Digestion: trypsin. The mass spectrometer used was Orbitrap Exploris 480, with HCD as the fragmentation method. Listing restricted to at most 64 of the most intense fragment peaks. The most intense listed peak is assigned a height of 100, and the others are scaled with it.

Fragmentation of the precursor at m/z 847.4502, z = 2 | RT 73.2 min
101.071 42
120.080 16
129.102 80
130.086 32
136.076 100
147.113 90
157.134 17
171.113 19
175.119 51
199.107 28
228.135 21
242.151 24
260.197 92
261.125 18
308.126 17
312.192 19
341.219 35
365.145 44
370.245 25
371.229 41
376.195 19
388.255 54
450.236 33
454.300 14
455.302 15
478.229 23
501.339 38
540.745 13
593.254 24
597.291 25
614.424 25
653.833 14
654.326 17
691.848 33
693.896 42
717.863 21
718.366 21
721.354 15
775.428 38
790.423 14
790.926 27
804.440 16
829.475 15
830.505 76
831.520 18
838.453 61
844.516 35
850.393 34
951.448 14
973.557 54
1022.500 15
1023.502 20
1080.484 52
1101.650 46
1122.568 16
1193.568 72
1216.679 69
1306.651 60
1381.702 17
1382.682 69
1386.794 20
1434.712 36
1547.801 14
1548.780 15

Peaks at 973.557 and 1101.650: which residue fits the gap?
The gap comes to 128.093. The residue that fits is lysine (K), residue mass 128.095.

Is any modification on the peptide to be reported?
No, none.

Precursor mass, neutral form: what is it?
It comes to 1692.886 Da, via (m/z − 1.00728) × 2.

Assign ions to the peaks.
101.071 immonium Q | 129.102 y1-18 | 130.086 y1-17 | 136.076 immonium Y | 147.113 y1 | 171.113 int(GL) | 242.151 int(LQ) | 260.197 y2 | 308.126 b3 | 365.145 b4 | 370.245 y3-18 | 371.229 y3-17 | 388.255 y3 | 450.236 a5 | 478.229 b5 | 501.339 y4 | 540.745 b10^2+ | 593.254 b6 | 597.291 b11^2+ | 614.424 y5 | 653.833 b12^2+ | 693.896 y12^2+ | 717.863 b13^2+ | 718.366 b13^2+ 13C | 721.354 b7 | 775.428 y13^2+ | 838.453 precursor-18^2+ | 844.516 y7 | 850.393 b8 | 951.448 b9 | 973.557 y8 | 1080.484 b10 | 1101.650 y9 | 1193.568 b11 | 1216.679 y10 | 1306.651 b12 | 1386.794 y12 | 1434.712 b13 | 1547.801 b14

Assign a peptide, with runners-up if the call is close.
{"SGYGLDKETELLQLK": "99%"}

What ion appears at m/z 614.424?
Peak m/z 614.424 -> y5: the last 5 residues (LLQLK), charge 1+.

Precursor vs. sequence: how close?
Error in ppm: -4.5 (calculated m/z 847.4540).

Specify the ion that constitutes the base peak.
For m/z 136.076, the assignment is immonium Y: the immonium ion of tyrosine.